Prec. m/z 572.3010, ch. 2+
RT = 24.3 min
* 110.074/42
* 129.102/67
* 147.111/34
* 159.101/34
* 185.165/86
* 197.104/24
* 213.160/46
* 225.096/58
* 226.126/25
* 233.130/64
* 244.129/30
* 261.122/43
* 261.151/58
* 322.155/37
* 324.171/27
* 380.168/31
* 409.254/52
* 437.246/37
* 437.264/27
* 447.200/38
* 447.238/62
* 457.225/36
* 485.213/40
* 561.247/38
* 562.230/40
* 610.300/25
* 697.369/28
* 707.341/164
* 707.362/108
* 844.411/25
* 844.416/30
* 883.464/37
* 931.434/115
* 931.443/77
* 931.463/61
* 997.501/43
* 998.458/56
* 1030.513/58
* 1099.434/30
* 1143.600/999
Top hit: IVSHPYWNK, 0.99
Molecular formula: C55H78N14O13
Calculated monoisotopic mass: 1142.5873 Da
Intensity explained: 72%
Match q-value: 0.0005
Source protein: Chymotrypsin-like elastase family member 1 (Cela1, Q91X79)
Protein's organism: Mus musculus
Neutral mass: 1142.587 Da
Fragment ions:
110.074	imm. H
129.102	y1-H2O
147.111	y1
185.165	a2
213.160	b2
244.129	y2-NH3
261.151	y2
409.254	a4
437.246	b4
447.200	internal-PYW
447.238	y3
457.225	y7-H2O²⁺
485.213	internal-SHPY
561.247	internal-PYWN
610.300	y4
697.369	b6
707.341	y5
844.411	y6
883.464	b7
931.443	y7
997.501	b8
1030.513	y8
1143.600	precursor

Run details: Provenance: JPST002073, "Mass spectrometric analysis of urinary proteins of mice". The sample was prepared from Mus musculus. Sample details: material: urine. Peptides were generated by digestion with trypsin. Measurements were performed with TripleTOF 5600 as the instrument.